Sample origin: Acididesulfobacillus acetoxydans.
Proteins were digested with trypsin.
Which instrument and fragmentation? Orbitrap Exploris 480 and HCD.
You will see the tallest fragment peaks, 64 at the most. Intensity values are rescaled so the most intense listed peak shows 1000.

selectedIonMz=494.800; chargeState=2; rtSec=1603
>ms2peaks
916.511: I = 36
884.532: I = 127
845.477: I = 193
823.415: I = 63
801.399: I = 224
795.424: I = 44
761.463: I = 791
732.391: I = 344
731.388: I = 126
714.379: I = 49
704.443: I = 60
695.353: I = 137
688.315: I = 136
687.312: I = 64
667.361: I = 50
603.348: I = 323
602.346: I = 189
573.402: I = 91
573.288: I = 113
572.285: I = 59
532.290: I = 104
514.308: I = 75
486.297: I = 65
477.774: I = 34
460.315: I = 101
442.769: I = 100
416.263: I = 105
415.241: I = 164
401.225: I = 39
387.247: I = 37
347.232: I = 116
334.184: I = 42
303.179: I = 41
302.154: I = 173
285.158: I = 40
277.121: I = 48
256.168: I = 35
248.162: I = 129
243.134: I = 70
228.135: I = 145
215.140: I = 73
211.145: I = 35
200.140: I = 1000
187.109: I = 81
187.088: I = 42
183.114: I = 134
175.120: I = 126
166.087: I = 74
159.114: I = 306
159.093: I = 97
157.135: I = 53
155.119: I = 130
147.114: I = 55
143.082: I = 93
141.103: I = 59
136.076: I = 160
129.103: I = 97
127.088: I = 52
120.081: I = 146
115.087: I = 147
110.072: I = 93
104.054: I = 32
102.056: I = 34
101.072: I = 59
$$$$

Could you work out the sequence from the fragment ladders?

The precursor sits at m/z 494.800 with charge 2+, so the neutral mass is 987.585 Da.

From a start of water plus a proton (19.018), the y ions read from the C-terminal end:
y1 147.114: +128.096 = K
y2 248.162: +101.048 = T
y3 347.232: +99.070 = V
y4 460.315: +113.083 = L/I
y5 573.402: +113.087 = L/I
y6 704.443: +131.041 = M
y7 761.463: +57.020 = G
The whole peptide (MH+) lies 227.13 above the last y ion, matching maybe A + R, or L/I + N, or Q + V; order not shown

The b ions, taken from the N-terminus, build up from a proton (1.007):
b2 228.135: +227.128 = maybe A + R, or L/I + N, or Q + V; order not shown
b3 285.158: +57.023 = G

Combined: [gap 227.128]GMLLVTK. These steps give only the mass of each gap. L stands for leucine or isoleucine, which have the same mass.

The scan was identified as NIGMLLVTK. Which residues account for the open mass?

227.128 Da is NI, whose residues add up to 227.127.
The peptide's calculated mass is 987.579 Da.

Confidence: confident
Fragment annotation: 147.114 is y1 +K; 248.162 is y2 +T; 347.232 is y3 +V; 460.315 is y4 +L; 573.402 is y5 +L; 704.443 is y6 +M; 761.463 is y7 +G; 228.135 is b2 +NI; 285.158 is b3 +G; 129.103 is y1-H2O; 200.140 is a2; 302.154 is internal-IGM; 415.241 is internal-IGML; 104.054 is imm(M)
Looks chimeric with: AALEWLQR (2+, m/z 493.78): 143.082 is b2; 175.120 is y1; 256.168 is b3; 303.179 is y2; 416.263 is y3; 602.346 is y4; 731.388 is y5